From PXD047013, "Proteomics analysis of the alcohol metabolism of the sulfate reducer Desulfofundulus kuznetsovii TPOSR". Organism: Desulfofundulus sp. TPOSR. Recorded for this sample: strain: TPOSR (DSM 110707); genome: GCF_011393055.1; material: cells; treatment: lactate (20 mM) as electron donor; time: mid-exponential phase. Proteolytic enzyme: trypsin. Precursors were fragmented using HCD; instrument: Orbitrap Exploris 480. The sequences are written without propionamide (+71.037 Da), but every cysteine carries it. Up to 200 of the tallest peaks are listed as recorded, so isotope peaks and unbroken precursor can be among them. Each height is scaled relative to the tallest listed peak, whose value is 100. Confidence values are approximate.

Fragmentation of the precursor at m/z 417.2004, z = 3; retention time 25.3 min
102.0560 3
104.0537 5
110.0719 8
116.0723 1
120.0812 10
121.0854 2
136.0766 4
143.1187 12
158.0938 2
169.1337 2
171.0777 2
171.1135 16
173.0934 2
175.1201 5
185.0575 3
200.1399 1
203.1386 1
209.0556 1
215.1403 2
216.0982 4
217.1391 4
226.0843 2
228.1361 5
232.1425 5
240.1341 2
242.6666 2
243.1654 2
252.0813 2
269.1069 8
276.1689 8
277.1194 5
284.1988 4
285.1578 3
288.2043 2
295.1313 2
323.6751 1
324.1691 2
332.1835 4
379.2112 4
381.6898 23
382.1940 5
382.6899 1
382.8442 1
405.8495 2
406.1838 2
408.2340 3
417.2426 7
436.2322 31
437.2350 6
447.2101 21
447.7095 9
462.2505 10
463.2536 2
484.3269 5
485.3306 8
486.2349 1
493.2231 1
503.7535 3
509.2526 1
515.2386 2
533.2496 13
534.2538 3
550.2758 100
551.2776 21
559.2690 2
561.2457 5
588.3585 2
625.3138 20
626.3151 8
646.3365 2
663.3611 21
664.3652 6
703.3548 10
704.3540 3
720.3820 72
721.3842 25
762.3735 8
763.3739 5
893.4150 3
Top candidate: NEIMHYWTR - very strong
Mods: none | Formula: C56H80N16O15S | Theoretical neutral mass: 1248.5710 Da | Share of listed intensity explained: 26% | Bonds covered: 7 of 8 | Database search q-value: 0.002 | Measured neutral mass: 1248.579 Da | Residues whose order the peaks leave open: N1-E2
Peak labels: 175.1201 y1, 276.1689 y2, 462.2505 y3, 625.3138 y4, 762.3735 y5, 381.6898 y5(2+), 893.4150 y6, 447.2101 y6(2+), 503.7535 y7(2+), 158.0938 y1-NH3, 559.2690 y8-H2O(2+), 226.0843 b2-H2O, 216.0982 a2, 382.1940 IMH internal, 102.0560 Imm-E, 104.0537 Imm-M, 110.0719 Imm-H, 136.0766 Imm-Y, 447.7095 y6(2+) M+1, 463.2536 y3 M+1, 626.3151 y4 M+1, 763.3739 y5 M+1